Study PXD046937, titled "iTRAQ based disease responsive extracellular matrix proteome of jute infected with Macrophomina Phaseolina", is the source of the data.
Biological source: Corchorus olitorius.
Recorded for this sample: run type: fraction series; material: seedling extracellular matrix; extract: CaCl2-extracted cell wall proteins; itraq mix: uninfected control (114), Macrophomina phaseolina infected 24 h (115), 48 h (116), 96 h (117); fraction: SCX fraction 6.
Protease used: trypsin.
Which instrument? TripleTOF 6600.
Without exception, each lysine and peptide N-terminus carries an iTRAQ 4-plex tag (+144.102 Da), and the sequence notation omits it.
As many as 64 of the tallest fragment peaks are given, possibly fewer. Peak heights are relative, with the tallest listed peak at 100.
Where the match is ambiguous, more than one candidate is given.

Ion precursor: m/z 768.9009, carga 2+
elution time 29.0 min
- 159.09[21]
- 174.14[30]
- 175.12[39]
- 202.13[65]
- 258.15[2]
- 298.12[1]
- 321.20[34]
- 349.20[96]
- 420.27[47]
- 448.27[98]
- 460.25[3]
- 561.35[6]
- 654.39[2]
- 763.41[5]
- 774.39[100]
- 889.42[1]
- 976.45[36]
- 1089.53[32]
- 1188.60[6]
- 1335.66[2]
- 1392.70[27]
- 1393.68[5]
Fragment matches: y6 774.39 | b3 448.27 | b2 349.20 | b1 202.13 | a3 420.27 | y1 175.12 | y8 976.45 | a2 321.20 | y9 1089.53 | a1 174.14 | immonium W 159.09 | y10 1188.60 | b4 561.35 | b6 763.41 | y4 460.25 | y11 1335.66 | y7 889.42
Proposed sequence: GFVISDWQGIDR (prob. 0.99)
Modified residues: only the fixed ones
Formula: C67[13C]3H105N18[15N]O20
Calculated mass: 1535.7854 Da
Precursor error: +1.2 ppm
Intensity explained: 94%
Backbone bonds with an ion: 8 of 11